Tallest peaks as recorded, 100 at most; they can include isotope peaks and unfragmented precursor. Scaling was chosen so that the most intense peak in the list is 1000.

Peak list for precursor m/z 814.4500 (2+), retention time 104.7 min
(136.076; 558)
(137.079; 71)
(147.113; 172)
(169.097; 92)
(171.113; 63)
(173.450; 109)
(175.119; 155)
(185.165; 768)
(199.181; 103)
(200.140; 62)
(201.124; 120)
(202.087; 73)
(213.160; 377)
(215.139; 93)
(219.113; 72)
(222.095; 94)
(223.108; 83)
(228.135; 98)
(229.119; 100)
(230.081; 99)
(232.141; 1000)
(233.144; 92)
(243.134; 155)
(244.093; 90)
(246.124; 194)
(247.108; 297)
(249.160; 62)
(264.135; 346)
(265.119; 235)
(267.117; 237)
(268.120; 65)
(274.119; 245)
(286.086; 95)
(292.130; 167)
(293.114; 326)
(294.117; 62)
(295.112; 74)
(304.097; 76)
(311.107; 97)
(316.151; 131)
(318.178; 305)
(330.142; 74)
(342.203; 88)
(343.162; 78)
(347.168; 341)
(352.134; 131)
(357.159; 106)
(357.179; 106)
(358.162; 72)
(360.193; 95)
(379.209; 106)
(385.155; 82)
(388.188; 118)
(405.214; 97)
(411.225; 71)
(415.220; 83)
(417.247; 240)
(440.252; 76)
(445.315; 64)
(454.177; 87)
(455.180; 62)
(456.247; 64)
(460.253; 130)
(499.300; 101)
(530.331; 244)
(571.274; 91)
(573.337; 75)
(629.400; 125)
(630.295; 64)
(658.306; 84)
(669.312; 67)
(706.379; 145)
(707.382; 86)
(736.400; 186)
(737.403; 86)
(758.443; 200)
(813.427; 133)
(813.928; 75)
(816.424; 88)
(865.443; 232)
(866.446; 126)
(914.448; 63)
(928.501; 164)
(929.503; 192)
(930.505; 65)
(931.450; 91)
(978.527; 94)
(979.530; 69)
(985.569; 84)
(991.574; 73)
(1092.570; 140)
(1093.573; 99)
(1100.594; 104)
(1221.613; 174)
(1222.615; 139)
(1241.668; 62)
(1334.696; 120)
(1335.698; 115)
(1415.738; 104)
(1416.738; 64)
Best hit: VISDLDNIEVLVGNK
Certainty: very strong
Formula: C71H122N18O25; Calculated monoisotopic mass: 1626.8829 Da; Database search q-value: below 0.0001; From protein: Ribosome maturation factor RimM (rimM, Q8RGK8); Precursor neutral mass: 1626.885 Da; Residues the ladder does not order: V1-I2, S3-D4, N7-I8, G13-N14
Ion assignments: y1 (147.11); a2 (185.17); b2 (213.16); internal ISD (316.15); y3 (318.18); internal IEV (342.20); internal LDN (343.16); internal NIE (357.18); b4 (415.22); y4 (417.25); internal LDNI (456.25); y5 (530.33); y6 (629.40); y7 (758.44); y9 (985.57); y10 (1100.59); y13 (1415.74); y13 iso1 (1416.74)

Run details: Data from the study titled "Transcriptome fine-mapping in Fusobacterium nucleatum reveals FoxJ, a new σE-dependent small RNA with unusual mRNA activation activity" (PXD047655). The origin of the sample is Fusobacterium nucleatum subsp. nucleatum ATCC 23726. Conditions of this sample: strain: ATCC 23726; material: cells; genome: NZ_CP028109.1. Proteolysis was carried out with trypsin. Fragmentation: HCD; instrument: Orbitrap Fusion.